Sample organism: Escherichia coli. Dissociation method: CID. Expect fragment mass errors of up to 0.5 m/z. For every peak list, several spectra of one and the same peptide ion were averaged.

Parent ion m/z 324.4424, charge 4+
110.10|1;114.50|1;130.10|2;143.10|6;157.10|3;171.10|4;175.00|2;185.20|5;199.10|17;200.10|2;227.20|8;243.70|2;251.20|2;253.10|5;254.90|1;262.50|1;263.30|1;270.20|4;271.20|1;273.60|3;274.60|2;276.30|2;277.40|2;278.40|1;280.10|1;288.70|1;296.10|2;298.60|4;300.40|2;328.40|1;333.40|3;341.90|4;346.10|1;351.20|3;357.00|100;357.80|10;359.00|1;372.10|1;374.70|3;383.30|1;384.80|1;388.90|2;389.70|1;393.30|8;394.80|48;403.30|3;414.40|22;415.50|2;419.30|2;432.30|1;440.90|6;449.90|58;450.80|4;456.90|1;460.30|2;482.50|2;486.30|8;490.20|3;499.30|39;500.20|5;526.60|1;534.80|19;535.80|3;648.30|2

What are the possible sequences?
IIAVIHSEKER - very strong

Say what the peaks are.
157.10 -> y1-H2O | 175.00 -> y1 | 199.10 -> a2 or b4^2 | 227.20 -> b2 | 270.20 -> a3 | 357.00 -> y9^3 | 393.30 -> y6^2 | 394.80 -> y10^3 | 414.40 -> y3-H2O | 415.50 -> y3-H2O M+1 | 449.90 -> y7^2 | 499.30 -> y8^2 | 534.80 -> y9^2 | 648.30 -> y5

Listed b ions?
b2.

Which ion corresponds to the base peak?
The ion observed at m/z 357.00 is y9^3. It represents the last 9 residues (AVIHSEKER), charge 3+.

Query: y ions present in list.
y1, y5, y6, y7, y8, y9 and y10.